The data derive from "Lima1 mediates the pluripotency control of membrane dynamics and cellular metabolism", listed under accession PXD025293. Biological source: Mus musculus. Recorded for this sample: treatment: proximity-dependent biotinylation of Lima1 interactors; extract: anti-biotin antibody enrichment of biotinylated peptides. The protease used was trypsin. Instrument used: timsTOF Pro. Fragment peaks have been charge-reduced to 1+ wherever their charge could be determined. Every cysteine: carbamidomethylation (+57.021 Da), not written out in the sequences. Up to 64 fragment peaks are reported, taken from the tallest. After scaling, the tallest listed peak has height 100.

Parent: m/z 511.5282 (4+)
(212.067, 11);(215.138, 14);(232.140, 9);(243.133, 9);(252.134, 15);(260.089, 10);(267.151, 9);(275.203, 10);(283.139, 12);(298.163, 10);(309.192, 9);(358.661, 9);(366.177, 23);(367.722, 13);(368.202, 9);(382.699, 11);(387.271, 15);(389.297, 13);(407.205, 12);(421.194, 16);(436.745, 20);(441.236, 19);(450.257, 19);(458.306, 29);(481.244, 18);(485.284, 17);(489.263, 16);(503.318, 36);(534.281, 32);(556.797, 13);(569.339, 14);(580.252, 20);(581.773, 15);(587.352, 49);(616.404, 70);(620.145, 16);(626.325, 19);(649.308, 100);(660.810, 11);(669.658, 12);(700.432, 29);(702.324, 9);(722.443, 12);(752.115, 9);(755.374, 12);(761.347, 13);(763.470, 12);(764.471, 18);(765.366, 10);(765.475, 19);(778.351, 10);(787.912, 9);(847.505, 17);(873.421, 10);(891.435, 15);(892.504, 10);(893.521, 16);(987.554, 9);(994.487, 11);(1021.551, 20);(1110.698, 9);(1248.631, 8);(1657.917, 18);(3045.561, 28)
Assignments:
m/z 503.32: y_4
m/z 616.40: y_5 +L
m/z 763.47: y_6 +F
m/z 892.50: y_7 +E
m/z 243.13: b_2 +LE
m/z 891.44: b_7
m/z 873.42: b_7-H2O
m/z 215.14: a_2
Possible sequences:
  LEPWHLDIFEFLDLKK, 90%
Modifications: none
Chemical formula: C100H147N21O25
Matched intensity: 16%
Bonds covered: 6 of 15
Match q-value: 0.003
Measured neutral mass: 2042.084 Da
Cleavage: one end was not made by the enzyme